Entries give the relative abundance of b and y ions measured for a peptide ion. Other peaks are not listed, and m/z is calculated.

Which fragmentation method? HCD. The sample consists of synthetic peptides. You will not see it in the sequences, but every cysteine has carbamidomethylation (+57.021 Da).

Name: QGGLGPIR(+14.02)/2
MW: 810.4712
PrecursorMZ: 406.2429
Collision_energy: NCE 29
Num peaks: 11
186.087 40 b2
189.135 190 y1
228.650 50 y4²⁺
243.109 40 b3
285.192 20 y5²⁺
302.219 30 y2
399.271 340 y3
456.293 999 y4
569.377 70 y5
626.398 250 y6
683.420 180 y7

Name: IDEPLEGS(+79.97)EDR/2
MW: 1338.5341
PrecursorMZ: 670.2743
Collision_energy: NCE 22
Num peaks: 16
175.119 30 y1
229.118 400 b2
290.146 20 y2
358.161 579 b3
419.188 30 y3
455.214 50 b4
491.698 869 y8²⁺
556.219 450 y9²⁺
568.298 90 b5
613.732 40 y10²⁺
643.208 270 y5
697.340 170 b6
772.251 90 y6
982.388 999 y8
1111.430 100 y9
1226.457 130 y10

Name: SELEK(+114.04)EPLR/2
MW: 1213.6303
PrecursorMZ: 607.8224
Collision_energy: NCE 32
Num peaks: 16
175.119 160 y1
217.082 869 b2
288.203 20 y2
330.166 170 b3
378.722 110 y5²⁺
385.256 629 y3
443.243 50 y6²⁺
459.209 50 b4
499.785 370 y7²⁺
514.298 509 y4
564.306 30 y8²⁺
701.346 50 b5
756.436 909 y5
830.389 40 b6
885.479 999 y6
998.563 799 y7

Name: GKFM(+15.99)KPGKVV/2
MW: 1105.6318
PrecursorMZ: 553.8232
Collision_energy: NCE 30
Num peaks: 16
186.124 480 b2
217.155 180 y2
333.192 120 b3
345.250 20 y3
445.749 420 b8²⁺
461.265 180 y8²⁺
480.228 60 b4
495.284 999 b9²⁺
499.324 240 y5
525.312 60 y9²⁺
608.323 120 b5
627.419 120 y6
705.375 60 b6
774.454 140 y7
890.492 100 b8
921.523 380 y8

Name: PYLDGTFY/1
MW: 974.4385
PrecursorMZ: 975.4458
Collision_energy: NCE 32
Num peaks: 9
261.123 999 b2
329.150 190 y2
374.207 300 b3
487.219 30 y4
489.234 539 b4
546.256 40 b5
647.304 60 b6
715.330 30 y6
794.372 30 b7

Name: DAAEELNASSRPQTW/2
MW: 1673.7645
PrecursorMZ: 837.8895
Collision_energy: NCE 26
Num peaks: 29
187.071 260 b2
205.097 80 y1
258.108 390 b3
306.145 300 y2
387.151 370 b4
434.203 10 y3
516.194 539 b5
531.256 639 y4
572.765 10 b11²⁺
580.296 20 y10²⁺
629.278 280 b6
685.321 20 b13²⁺
687.357 230 y5
709.339 50 y12²⁺
735.845 110 b14²⁺
743.321 100 b7
744.857 30 y13²⁺
774.389 410 y6
814.358 280 b8
861.421 939 y7
901.390 50 b9
932.458 589 y8
988.422 10 b10
1046.501 999 y9
1144.523 549 b11
1159.585 440 y10
1288.628 200 y11
1369.634 80 b13
1417.671 50 y12